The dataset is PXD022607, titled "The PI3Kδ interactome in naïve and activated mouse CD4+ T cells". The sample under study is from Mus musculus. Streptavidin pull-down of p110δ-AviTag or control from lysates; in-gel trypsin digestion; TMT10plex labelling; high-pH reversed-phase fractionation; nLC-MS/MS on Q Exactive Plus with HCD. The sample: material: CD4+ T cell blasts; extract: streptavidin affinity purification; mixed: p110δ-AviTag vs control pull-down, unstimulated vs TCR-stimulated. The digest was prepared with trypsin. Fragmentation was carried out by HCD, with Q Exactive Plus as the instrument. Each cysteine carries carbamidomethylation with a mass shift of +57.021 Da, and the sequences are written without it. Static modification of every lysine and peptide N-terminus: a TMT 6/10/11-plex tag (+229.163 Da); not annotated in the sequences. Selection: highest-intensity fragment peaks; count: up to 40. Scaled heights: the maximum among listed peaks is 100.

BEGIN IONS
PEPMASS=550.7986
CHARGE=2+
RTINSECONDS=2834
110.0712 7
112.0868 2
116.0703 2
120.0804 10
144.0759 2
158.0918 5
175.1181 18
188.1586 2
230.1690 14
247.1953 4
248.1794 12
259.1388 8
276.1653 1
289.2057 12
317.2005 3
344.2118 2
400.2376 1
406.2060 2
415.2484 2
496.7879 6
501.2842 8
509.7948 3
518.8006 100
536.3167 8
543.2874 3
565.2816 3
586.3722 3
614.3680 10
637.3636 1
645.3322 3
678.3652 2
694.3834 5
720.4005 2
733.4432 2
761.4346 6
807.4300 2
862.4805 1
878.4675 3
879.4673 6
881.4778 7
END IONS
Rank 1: SM(ox)TLFTR
Assignment confidence: very high, 99%
Formula: C45[13C]4H82N11[15N]O14S
Precursor error: -6.6 ppm
Explained intensity: 75%
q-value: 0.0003
Protein: Thymocyte nuclear protein 1 (Thyn1, Q91YJ3)
Observed mass: 1099.583 Da
Fragment ions:
518.80: parent-CH4SO(2+)
175.12: y1
230.17: whole tag
289.21: a1
120.08: Imm-F
614.37: b4-CH4SO
259.14: y2-NH3
536.32: y4
501.28: b3-CH4SO
761.43: b5-CH4SO
158.09: y1-NH3
317.20: b1
565.28: b3
807.43: b5-H2O
720.40: y6-CH4SO
678.37: b4
406.21: y3-NH3
112.09: Imm-R-NH3
637.36: y5
400.24: b2-CH4SO
276.17: y2
862.48: b6-CH4SO